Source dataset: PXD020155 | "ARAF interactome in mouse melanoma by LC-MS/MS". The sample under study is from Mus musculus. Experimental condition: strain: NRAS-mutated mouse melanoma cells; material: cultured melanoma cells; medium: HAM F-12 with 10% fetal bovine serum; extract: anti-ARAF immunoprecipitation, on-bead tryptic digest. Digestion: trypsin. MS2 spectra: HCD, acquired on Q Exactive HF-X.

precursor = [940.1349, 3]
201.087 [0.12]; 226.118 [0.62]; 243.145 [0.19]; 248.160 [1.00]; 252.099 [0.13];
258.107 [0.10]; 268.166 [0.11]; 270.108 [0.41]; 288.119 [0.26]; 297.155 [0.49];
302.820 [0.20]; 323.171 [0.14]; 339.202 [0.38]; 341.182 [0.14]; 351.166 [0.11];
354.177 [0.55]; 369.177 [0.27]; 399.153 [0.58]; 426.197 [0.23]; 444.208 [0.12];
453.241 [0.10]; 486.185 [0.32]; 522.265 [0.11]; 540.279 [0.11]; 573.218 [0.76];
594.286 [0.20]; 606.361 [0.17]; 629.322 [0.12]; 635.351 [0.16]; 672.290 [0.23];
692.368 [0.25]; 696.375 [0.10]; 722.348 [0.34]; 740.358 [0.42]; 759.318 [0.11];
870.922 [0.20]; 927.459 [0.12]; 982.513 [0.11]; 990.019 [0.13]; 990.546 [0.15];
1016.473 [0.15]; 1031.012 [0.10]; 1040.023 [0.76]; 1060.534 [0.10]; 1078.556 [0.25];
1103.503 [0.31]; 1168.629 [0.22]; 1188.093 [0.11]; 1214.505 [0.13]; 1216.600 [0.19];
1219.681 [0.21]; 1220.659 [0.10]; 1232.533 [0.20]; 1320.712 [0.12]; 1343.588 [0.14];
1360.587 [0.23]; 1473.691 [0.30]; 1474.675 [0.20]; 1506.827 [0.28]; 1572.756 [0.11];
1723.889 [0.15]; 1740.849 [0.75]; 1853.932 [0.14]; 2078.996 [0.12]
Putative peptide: EASVGPAQPQLPAVLQESRTSVSSC(+47.98)TK 0.90
Elemental formula: C116H196N34O45S
Calculated monoisotopic mass: 2817.3815 Da
Mass error: +0.5 ppm
From protein: 2-oxoglutarate dehydrogenase-like, mitochondrial (Ogdhl, E9Q7L0)
Species: Mus musculus
Precursor neutral mass: 2817.383 Da
Fragment assignments: 248.16 [y2] | 1040.02 [y19^2+] | 573.22 [y5] | 1740.85 [y16] | 226.12 [internal QP] | 399.15 [y3] | 354.18 [internal QPQ] | 297.16 [internal PAQ] | 740.36 [b8] | 270.11 [b3-18] | 339.20 [internal PQL] | 722.35 [b8-18] | 486.19 [y4] | 1103.50 [y10] | 1473.69 [y13] | 369.18 [b4-18] | 288.12 [b3] | 1078.56 [b11] | 426.20 [b5-18] | 672.29 [y6] | 1360.59 [y12] | 870.92 [y16^2+] | 1232.53 [y11] | 594.29 [b7-18] | 1216.60 [y23^2+] | 606.36 [internal PQLPAV] | 635.35 [internal PAQPQL] | 1016.47 [y9] | 1853.93 [y17] | 341.18 [internal SVGP] | 1343.59 [y12-17] | 444.21 [b5] | 927.46 [y17^2+] | 201.09 [b2] | 522.27 [internal PAQPQ] | 759.32 [y7] | 1188.09 [y22^2+] | 268.17 [internal PAV] | 1572.76 [y14] | 258.11 [internal QE] | 1031.01 [y19-18^2+] | 1060.53 [b11-18]